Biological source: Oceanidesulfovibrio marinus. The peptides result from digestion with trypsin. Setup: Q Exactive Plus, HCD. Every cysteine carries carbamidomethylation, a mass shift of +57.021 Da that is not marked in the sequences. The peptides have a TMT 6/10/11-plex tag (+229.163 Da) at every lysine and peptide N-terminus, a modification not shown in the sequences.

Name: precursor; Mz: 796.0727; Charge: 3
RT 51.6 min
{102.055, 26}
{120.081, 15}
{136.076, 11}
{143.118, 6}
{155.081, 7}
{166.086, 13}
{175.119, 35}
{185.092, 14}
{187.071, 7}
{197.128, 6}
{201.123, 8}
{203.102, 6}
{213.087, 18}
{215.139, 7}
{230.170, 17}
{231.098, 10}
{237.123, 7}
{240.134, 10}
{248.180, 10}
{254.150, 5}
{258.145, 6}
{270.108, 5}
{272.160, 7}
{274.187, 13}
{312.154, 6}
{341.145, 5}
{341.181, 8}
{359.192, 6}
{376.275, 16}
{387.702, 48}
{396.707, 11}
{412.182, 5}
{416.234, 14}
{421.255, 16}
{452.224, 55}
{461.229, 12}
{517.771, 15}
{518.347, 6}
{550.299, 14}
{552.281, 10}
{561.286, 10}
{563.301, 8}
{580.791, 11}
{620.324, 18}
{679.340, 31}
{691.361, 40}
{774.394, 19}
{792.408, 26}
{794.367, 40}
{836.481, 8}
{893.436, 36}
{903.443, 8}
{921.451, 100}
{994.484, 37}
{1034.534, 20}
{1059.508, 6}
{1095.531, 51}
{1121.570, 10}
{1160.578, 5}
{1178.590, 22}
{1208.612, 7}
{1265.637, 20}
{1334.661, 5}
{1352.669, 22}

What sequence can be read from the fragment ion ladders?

The precursor sits at m/z 796.0727 with charge 3+, so the neutral mass is 2385.196 Da.

Start at 19.018 (water plus a proton) and follow the y series from the C-terminus:
y1 175.119: +156.101 = R
y2 274.187: +99.068 = V
y3 421.255: +147.068 = F
y4 550.299: +129.044 = E
y5 679.340: +129.041 = E
y6 794.367: +115.027 = D
y7 893.436: +99.069 = V
y8 994.484: +101.048 = T
y9 1095.531: +101.047 = T
y10 1208.612: +113.081 = L/I
y11 1265.637: +57.025 = G
y12 1352.669: +87.032 = S
Mass difference, last y ion to MH+: 1033.53 = residues not identified by this step

b ions in order from the N-terminus, measured from a proton (1.007):
b(n) 416.234: +415.227 = a gap that could be W, or A + D, or E + G, after taking off the terminal +229.16
b(n) 563.301: +147.067 = F
b(n) 620.324: +57.023 = G
b(n) 691.361: +71.037 = A
b(n) 792.408: +101.047 = T
b(n) 921.451: +129.043 = E
b(n) 1034.534: +113.083 = L/I
b(n) 1121.570: +87.036 = S
b(n) 1178.590: +57.020 = G

That gives [415.227]FGATELSGLTTVDEEFVR; these steps do not settle the rest. Mass does not tell L from I, so L stands for either.

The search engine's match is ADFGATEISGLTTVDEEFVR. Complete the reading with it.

415.227: (tmt)-AD, 415.227 by calculation
Whole peptide: calculated 2385.190 Da, measured 2385.196.

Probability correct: 99%
Explained peaks:
* 102.06 = immonium E
* 120.08 = immonium F
* 175.12 = y1
* 185.09 = internal TT-H2O
* 197.13 = internal LT-H2O
* 201.12 = internal IS
* 203.10 = internal TT
* 213.09 = internal TE-H2O
* 215.14 = internal LT
* 230.17 = cleaved tag
* 231.10 = internal TE
* 240.13 = internal ISG-H2O
* 254.15 = internal GLT-H2O
* 258.15 = internal ISG
* 272.16 = internal GLT
* 274.19 = y2
* 359.19 = internal SGLT
* 416.23 = b2
* 421.26 = y3
* 550.30 = y4
* 563.30 = b3
* 620.32 = b4
* 679.34 = y5
* 691.36 = b5
* 774.39 = b6-H2O
* 792.41 = b6
* 794.37 = y6
* 893.44 = y7
* 903.44 = b7-H2O
* 921.45 = b7
* 994.48 = y8
* 1034.53 = b8
* 1095.53 = y9
* 1121.57 = b9
* 1160.58 = b10-H2O
* 1178.59 = b10
* 1208.61 = y10
* 1265.64 = y11
* 1334.66 = y12-H2O
* 1352.67 = y12